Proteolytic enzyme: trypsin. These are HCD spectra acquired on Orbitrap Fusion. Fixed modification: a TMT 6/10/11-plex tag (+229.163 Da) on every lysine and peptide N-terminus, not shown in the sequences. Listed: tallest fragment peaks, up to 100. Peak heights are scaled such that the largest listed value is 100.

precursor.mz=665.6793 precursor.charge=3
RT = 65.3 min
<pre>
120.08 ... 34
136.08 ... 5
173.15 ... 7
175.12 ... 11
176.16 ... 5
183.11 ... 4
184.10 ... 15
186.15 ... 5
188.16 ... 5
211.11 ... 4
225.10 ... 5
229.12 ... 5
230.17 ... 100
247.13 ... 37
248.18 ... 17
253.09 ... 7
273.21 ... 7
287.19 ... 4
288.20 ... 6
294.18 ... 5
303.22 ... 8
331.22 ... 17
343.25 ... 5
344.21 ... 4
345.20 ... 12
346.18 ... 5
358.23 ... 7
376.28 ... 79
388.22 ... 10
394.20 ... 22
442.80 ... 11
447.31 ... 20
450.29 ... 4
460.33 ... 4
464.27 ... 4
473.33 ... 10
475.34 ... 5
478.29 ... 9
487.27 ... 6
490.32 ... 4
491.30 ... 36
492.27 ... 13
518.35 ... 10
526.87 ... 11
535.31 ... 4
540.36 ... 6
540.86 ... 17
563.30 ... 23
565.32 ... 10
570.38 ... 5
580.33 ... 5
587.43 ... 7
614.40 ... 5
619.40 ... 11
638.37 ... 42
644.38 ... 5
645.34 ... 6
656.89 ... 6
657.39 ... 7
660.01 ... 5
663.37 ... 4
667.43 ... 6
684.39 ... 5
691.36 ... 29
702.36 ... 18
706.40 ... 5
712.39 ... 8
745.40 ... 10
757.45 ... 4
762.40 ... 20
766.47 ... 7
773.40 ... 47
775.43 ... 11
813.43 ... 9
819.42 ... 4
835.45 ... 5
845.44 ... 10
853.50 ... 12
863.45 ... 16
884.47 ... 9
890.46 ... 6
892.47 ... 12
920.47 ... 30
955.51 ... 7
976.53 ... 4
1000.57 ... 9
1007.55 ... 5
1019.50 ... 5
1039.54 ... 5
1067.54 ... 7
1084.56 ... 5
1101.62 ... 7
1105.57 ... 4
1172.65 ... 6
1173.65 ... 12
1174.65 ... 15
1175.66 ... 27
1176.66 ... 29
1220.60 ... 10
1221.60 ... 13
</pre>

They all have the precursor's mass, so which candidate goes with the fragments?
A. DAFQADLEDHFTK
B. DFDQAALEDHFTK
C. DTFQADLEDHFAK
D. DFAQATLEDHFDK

D
Compare the matched b and y ions: 5 for A, 3 for B, 3 for C and 16 for D.

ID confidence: 99%
Assignments:
ion	m/z
Imm-F	120.08
tag ion	230.17
b1	345.20
y1	376.28
y4++	388.22
a2	464.27
y2	491.30
b2	492.27
a3	535.31
b3	563.30
y3	638.37
prec-NH3+++	660.01
a4	663.37
b4	691.36
b5	762.40
y4	775.43
a6	835.45
b6-H2O	845.44
b6	863.45
y5	890.46
b7	976.53
y6	1019.50
b8	1105.57
b9	1220.60
b9 iso1	1221.60